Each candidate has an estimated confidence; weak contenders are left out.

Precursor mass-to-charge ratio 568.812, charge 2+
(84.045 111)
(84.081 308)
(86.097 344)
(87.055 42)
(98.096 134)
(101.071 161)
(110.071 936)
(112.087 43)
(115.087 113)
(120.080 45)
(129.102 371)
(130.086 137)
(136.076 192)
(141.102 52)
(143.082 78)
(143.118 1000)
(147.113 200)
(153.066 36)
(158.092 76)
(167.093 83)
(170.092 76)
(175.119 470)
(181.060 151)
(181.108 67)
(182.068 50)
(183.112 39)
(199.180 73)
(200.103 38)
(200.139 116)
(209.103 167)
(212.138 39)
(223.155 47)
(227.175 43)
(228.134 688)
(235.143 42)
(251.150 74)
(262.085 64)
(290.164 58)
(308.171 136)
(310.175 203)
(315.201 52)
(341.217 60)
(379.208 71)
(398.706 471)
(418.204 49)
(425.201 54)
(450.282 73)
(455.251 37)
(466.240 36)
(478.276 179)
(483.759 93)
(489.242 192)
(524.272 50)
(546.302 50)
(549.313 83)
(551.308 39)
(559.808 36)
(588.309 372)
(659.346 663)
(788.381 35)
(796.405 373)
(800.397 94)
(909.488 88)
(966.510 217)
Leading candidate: [Carbamidomethyl]-IGLHAVAQDR
Reliability: fairly confident
Next best: none found
Chemical formula: C48H81N17O15; Calculated monoisotopic mass: 1135.6098 Da; Share of listed intensity explained: 71%; Bonds covered: 8 of 9; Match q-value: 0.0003; From protein: Periplasmic nitrate reductase (napA, Q8XE47); Neutral mass: 1135.609 Da; Order not fixed by the main ion series: Q8-D9
Ion assignments:
143.118	a(1)+
110.071	immonium H
228.134	b(2)+
659.346	y(6)+
398.706	y(7)++
175.119	y(1)+
796.405	y(7)+
588.309	y(5)+
86.097	immonium L/I
966.510	y(9)+
489.242	y(4)+
478.276	b(4)+
209.103	internal HA
101.071	immonium Q
308.171	internal GLH
200.139	a(2)+
84.045	immonium Q-NH3
483.759	y(9)++
909.488	y(8)+
549.313	b(5)+
158.092	y(1)-NH3+
251.150	internal LH
450.282	a(4)+
379.208	internal GLHA
181.108	internal HA-CO
341.217	b(3)+
418.204	y(3)+
223.155	internal LH-CO
112.087	immonium R-NH3
200.103	internal AQ
455.251	y(8)++
559.808	precursor-H2O++

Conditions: The sample analysed here came from Escherichia coli. Digest: trypsin. Acquisition: HCD on Q Exactive.